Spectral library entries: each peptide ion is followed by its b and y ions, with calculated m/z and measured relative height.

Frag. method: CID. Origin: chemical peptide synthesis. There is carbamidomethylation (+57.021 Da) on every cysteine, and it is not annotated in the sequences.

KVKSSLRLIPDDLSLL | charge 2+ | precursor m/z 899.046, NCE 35
m/z=332.218, I=2 (y3)
m/z=356.266, I=11 (b3)
m/z=445.302, I=19 (y4)
m/z=513.345, I=12 (b9++)
m/z=530.330, I=17 (b5)
m/z=560.329, I=10 (y5)
m/z=619.385, I=46 (b11++)
m/z=634.385, I=9 (y11++)
m/z=643.414, I=16 (b6)
m/z=675.356, I=7 (y6)
m/z=676.898, I=193 (b12++)
m/z=677.901, I=23 (y12++)
m/z=721.417, I=10 (y13++)
m/z=733.440, I=185 (b13++)
m/z=772.409, I=527 (y7)
m/z=776.956, I=359 (b14++)
m/z=785.464, I=91 (y14++)
m/z=799.515, I=39 (b7)
m/z=833.499, I=1000 (b15++)
m/z=834.998, I=159 (y15++)
m/z=885.493, I=32 (y8)
m/z=912.599, I=43 (b8)
m/z=998.577, I=39 (y9)
m/z=1025.683, I=927 (b9)
m/z=1122.736, I=18 (b10)
m/z=1154.678, I=23 (y10)
m/z=1237.763, I=117 (b11)
m/z=1267.762, I=13 (y11)
m/z=1352.790, I=85 (b12)
m/z=1354.794, I=37 (y12)
m/z=1441.826, I=58 (y13)
m/z=1465.874, I=12 (b13)
m/z=1552.906, I=4 (b14)
m/z=1569.921, I=12 (y14)
m/z=1665.990, I=2 (b15)
m/z=1668.990, I=5 (y15)

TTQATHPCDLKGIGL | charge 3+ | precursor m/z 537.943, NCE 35
m/z=189.123, I=5 (y2)
m/z=203.103, I=61 (b2)
m/z=244.166, I=1 (y5++)
m/z=300.708, I=1 (y6++)
m/z=302.207, I=1 (y3)
m/z=331.161, I=6 (b3)
m/z=358.221, I=3 (y7++)
m/z=359.229, I=6 (y4)
m/z=369.182, I=1 (b7++)
m/z=402.198, I=11 (b4)
m/z=438.236, I=8 (y8++)
m/z=449.198, I=5 (b8++)
m/z=486.763, I=145 (y9++)
m/z=487.324, I=130 (y5)
m/z=503.246, I=10 (b5)
m/z=506.711, I=4 (b9++)
m/z=555.292, I=29 (y10++)
m/z=563.253, I=1 (b10++)
m/z=600.408, I=11 (y6)
m/z=605.816, I=94 (y11++)
m/z=627.301, I=1 (b11++)
m/z=640.305, I=20 (b6)
m/z=641.335, I=279 (y12++)
m/z=705.364, I=1000 (y13++)
m/z=712.354, I=7 (b13++)
m/z=715.435, I=6 (y7)
m/z=755.888, I=65 (y14++)
m/z=875.466, I=2 (y8)
m/z=897.388, I=1 (b8)
m/z=972.518, I=10 (y9)
m/z=1109.577, I=1 (y10)
m/z=1125.499, I=1 (b10)
m/z=1210.625, I=1 (y11)

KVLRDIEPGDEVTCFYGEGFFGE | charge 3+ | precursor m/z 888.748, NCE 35
m/z=306.695, I=10 (b5++)
m/z=341.255, I=4 (b3)
m/z=352.150, I=100 (y3)
m/z=363.237, I=35 (b6++)
m/z=427.758, I=272 (b7++)
m/z=476.285, I=11 (b8++)
m/z=497.356, I=13 (b4)
m/z=499.219, I=23 (y4)
m/z=504.795, I=10 (b9++)
m/z=556.240, I=35 (y5)
m/z=562.309, I=70 (b10++)
m/z=612.383, I=23 (b5)
m/z=626.830, I=76 (b11++)
m/z=676.364, I=348 (b12++)
m/z=685.283, I=25 (y6)
m/z=725.467, I=47 (b6)
m/z=726.888, I=136 (b13++)
m/z=742.304, I=188 (y7)
m/z=806.904, I=190 (b14++)
m/z=854.509, I=84 (b7)
m/z=880.438, I=122 (b15++)
m/z=905.368, I=88 (y8)
m/z=951.562, I=6 (b8)
m/z=961.969, I=438 (b16++)
m/z=990.480, I=86 (b17++)
m/z=1008.584, I=11 (b9)
m/z=1052.436, I=78 (y9)
m/z=1055.001, I=348 (b18++)
m/z=1083.512, I=174 (b19++)
m/z=1123.611, I=8 (b10)
m/z=1157.046, I=1000 (b20++)
m/z=1162.494, I=26 (y20++)
m/z=1212.467, I=87 (y10)
m/z=1219.036, I=5 (y21++)
m/z=1230.581, I=884 (b21++)
m/z=1252.653, I=5 (b11)
m/z=1259.091, I=265 (b22++)
m/z=1268.570, I=14 (y22++)
m/z=1313.514, I=118 (y11)
m/z=1351.722, I=5 (b12)
m/z=1412.583, I=28 (y12)
m/z=1452.769, I=2 (b13)
m/z=1541.625, I=13 (y13)
m/z=1612.800, I=1 (b14)
m/z=1713.674, I=2 (y15)
m/z=1810.726, I=112 (y16)
m/z=1939.769, I=7 (y17)